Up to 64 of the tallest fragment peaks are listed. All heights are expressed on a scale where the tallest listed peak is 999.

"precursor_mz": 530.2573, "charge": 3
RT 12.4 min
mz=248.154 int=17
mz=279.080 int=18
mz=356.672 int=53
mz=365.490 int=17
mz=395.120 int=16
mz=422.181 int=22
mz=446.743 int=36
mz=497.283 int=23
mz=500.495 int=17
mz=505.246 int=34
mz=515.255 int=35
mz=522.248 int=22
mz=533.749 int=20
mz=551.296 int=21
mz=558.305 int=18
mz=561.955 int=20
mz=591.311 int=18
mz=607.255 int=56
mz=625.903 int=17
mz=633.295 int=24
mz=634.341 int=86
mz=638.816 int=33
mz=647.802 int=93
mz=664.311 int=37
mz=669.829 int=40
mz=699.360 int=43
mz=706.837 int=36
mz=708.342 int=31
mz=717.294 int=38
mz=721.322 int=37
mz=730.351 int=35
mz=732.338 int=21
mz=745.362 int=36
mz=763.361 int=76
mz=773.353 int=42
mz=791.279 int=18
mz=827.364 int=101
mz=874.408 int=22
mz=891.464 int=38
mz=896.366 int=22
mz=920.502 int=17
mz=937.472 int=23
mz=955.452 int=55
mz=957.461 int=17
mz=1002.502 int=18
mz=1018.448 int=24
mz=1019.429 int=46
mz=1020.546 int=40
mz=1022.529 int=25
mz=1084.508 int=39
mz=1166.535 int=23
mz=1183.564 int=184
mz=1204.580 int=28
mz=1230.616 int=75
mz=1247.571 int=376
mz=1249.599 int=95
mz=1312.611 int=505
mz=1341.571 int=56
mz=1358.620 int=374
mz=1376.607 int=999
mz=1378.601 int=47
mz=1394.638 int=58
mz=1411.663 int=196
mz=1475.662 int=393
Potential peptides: {"IVEYEKEM[Oxidation]EKM[Oxidation]K": "99%"}
Formula: C68H113N15O24S2
Bond coverage: 7 of 11
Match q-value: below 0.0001
Protein match: ATP synthase peripheral stalk subunit d, mitochondrial (ATP5PD, O75947)
Species: Homo sapiens
Observed mass: 1587.750 Da
Residues the ladder does not order: E7-M8, E9-K12
Ions assigned: 1376.607 [y10] | 1312.611 [y10-CH4SO] | 1475.662 [y11] | 1247.571 [y9] | 1358.620 [y10-H2O] | 1183.564 [y9-CH4SO] | 827.364 [y6] | 763.361 [y6-CH4SO] | 955.452 [y7] | 1084.508 [y8] | 891.464 [y7-CH4SO] | 745.362 [b6-NH3] | 874.408 [b7-NH3] | 551.296 [y4] | 533.749 [y8-H2O 2+]

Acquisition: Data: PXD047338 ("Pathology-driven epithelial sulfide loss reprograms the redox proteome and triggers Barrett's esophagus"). Taxon: Homo sapiens. Sample details: material: esophageal biopsy. The digesting enzyme was trypsin. Measurements were performed with timsTOF Pro 2 as the instrument.